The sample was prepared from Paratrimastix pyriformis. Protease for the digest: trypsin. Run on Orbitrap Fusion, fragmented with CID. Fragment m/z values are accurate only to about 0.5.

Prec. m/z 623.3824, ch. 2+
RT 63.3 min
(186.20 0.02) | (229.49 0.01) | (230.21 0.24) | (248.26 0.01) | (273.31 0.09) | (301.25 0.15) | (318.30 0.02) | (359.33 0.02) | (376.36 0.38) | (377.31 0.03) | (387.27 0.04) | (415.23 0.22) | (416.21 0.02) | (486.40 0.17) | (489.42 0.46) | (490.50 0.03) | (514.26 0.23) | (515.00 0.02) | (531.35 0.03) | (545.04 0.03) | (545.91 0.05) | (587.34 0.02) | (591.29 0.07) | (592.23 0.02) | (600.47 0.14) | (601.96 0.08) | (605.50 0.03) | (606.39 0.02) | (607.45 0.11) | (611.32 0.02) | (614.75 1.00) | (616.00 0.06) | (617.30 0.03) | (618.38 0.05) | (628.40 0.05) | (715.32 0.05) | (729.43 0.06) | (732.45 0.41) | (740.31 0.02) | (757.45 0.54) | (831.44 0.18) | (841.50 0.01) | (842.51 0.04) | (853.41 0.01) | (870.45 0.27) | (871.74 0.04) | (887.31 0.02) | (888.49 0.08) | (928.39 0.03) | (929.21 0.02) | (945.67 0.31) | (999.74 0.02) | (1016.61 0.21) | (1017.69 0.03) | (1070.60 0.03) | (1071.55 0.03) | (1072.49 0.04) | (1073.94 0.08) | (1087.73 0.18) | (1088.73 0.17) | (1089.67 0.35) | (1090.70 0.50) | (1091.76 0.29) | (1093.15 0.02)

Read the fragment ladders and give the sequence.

Neutral precursor mass: 1244.750 Da, from m/z 623.3824 at charge 2+.

y series (read from the C-terminus; start 19.018, water plus a proton):
y1 376.36: +357.34 = K(+229.16)
y2 489.42: +113.06 = L/I
y3 618.38: +128.96 = E
y4 732.45: +114.07 = N
y5 831.44: +98.99 = V
y6 945.67: +114.23 = N
Final y -> MH+: 300.09 = A with the terminal +229.16

Here is the b series, read from the N-terminus and starting from a proton (1.007):
b1 301.25: +300.24 = A with the terminal +229.16
b2 415.23: +113.98 = N
b3 514.26: +99.03 = V
b4 628.40: +114.14 = N
b5 757.45: +129.05 = E
b6 870.45: +113.00 = L/I
Gap between the last b ion and the whole peptide (MH+, less water): 357.30 = K(+229.16)

The spectrum matches (tmt)-ANVNEIK(tmt), whose calculated mass is 1244.749 Da. The masses do not tell L from I, so that choice is not read from the ladders.

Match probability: 99%
What each peak is:
376.36 y1
489.42 y2
618.38 y3
732.45 y4
831.44 y5
945.67 y6
301.25 b1
415.23 b2
514.26 b3
628.40 b4
757.45 b5
870.45 b6
611.32 b4-17
273.31 a1
387.27 a2
486.40 a3
729.43 a5
842.51 a6
600.47 y3-18 or a4
614.75 p-18(2+)
377.31 y1+i
416.21 b2+i
490.50 y2+i